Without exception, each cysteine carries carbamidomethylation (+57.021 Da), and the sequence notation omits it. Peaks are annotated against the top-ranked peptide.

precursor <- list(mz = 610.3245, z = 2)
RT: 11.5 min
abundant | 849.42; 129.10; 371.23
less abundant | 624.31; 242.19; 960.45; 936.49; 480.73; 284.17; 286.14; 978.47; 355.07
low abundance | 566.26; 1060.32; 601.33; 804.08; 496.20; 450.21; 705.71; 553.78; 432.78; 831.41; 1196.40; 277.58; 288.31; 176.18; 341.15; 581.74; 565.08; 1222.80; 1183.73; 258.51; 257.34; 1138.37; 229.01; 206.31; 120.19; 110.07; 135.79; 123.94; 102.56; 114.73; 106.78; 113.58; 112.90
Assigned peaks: 284.17 = y2 +HK, 624.31 = y5 +PQD, 849.42 = y7 +PQ, 978.47 = y8 +E, 553.78 = y9²⁺ +K, 242.19 = b2 +LK, 371.23 = b3 +E, 936.49 = b8, 129.10 = y1-H2O, 831.41 = y7-H2O, 960.45 = y8-H2O, 480.73 = y8-H2O²⁺, 601.33 = p-H2O²⁺, 341.15 = int(PQD), 566.26 = int(PQPQD), 110.07 = immonium H
Potential peptides:
1) LKEPQPQDHK (prob. 99%)
Modified residues: none
Monoisotopic mass: 1218.6357 Da
Neutral mass: 1218.634 Da
Order not fixed by the main ion series: P4-Q5, P6-D8, H9-K10

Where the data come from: Sample details: run type: standard. Fragmented using HCD. Material: synthetic peptides.